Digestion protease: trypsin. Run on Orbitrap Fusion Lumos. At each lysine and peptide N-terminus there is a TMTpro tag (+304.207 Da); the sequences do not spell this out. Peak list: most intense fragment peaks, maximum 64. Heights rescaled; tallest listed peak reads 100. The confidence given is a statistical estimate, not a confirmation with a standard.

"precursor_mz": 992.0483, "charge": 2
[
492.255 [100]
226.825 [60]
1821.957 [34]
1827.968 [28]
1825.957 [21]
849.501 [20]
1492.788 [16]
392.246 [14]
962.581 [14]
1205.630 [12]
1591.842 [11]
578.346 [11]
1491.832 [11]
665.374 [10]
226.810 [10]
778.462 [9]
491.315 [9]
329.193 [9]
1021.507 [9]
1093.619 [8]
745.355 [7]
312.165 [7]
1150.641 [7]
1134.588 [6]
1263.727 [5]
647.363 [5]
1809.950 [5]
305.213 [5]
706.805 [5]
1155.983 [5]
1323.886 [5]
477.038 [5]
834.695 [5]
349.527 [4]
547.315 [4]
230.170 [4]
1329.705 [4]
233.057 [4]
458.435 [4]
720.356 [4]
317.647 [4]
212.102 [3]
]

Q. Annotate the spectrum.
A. 329.19 [y(3)]; 492.26 [y(4)]; 720.36 [y(6)]; 1021.51 [y(9)]; 1134.59 [y(10)]; 1205.63 [y(11)]; 1492.79 [y(14)]; 1591.84 [y(15)]; 392.25 [b(1)]; 491.32 [b(2)]; 578.35 [b(3)]; 665.37 [b(4)]; 778.46 [b(5)]; 849.50 [b(6)]; 962.58 [b(7)]; 1093.62 [b(8)]; 1150.64 [b(9)]; 1263.73 [b(10)]; 1491.83 [b(12)]; 312.17 [y(3)-NH3]; 647.36 [b(4)-H2O]; 305.21 [whole tag]

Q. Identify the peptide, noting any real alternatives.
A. SVSSLAIMGLIDYPGR (firm, 99%)

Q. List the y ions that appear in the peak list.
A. y3, y4, y6, y9, y10, y11, y14 and y15.

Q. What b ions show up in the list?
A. b1, b2, b3, b4, b5, b6, b7, b8, b9, b10 and b12.